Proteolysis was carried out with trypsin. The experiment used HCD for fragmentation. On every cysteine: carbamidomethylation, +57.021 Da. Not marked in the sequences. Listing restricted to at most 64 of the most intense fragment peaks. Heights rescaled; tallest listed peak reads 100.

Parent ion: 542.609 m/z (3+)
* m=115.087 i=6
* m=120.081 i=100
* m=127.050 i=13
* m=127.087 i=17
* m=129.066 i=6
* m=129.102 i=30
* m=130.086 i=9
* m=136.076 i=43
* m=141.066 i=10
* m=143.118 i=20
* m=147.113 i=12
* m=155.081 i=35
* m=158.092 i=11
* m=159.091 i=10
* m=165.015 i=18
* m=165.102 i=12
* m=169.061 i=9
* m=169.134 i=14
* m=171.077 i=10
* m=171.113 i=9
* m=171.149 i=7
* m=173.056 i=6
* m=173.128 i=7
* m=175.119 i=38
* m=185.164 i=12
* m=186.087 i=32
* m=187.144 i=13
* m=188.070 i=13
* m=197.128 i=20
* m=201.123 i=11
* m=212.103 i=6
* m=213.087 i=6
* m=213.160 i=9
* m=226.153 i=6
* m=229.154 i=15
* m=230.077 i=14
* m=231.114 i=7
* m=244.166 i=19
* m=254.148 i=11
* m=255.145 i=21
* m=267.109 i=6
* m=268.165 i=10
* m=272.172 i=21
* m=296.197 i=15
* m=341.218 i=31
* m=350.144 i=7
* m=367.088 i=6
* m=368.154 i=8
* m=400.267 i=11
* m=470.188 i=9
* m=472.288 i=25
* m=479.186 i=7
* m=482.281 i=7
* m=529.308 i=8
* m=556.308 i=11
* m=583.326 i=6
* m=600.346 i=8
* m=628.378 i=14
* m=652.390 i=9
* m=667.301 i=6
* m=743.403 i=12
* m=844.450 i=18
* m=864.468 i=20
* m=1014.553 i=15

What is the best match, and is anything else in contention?
GDNDLPGLTDVEKPR (0.99)

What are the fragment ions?
* 175.119 = y1
* 272.172 = y2
* 400.267 = y3
* 529.308 = y4
* 628.378 = y5
* 743.403 = y6
* 844.450 = y7
* 1014.553 = y9
* 556.308 = y10 2+
* 173.056 = b2
* 158.092 = y1-NH3
* 255.145 = y2-NH3

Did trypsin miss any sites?
Zero.

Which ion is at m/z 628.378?
The annotation at m/z 628.378 is y5, which stands for the last 5 residues (VEKPR), charge 1+.